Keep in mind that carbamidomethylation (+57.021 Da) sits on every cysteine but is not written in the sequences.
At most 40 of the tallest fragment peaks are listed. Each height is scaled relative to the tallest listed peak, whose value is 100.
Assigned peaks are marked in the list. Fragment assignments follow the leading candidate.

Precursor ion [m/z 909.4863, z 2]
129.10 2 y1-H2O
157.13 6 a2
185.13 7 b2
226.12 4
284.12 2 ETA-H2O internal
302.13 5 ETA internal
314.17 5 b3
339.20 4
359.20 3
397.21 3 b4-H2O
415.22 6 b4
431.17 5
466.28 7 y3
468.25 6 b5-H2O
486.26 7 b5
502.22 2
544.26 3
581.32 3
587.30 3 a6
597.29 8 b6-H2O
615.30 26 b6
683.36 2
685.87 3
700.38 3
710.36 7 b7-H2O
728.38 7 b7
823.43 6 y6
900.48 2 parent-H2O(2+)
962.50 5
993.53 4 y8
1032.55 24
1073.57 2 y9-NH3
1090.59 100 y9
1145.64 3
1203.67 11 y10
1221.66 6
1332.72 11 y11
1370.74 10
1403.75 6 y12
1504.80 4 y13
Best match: ALETAEIPGIIEDYRK (confident)
PTMs: none
Elemental formula: C81H132N20O27
Theoretical neutral mass: 1816.9571 Da
Explained intensity: 76%
Backbone bonds with an ion: 9 of 15
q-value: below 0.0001
Observed mass: 1816.958 Da
Stretches of unproven order: A1-L2, G9-I10, I11-D13, Y14-K16

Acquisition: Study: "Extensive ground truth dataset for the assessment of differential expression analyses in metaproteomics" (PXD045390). The proteins had been digested by trypsin. Recorded with HCD fragmentation (instrument: Orbitrap Exploris 480).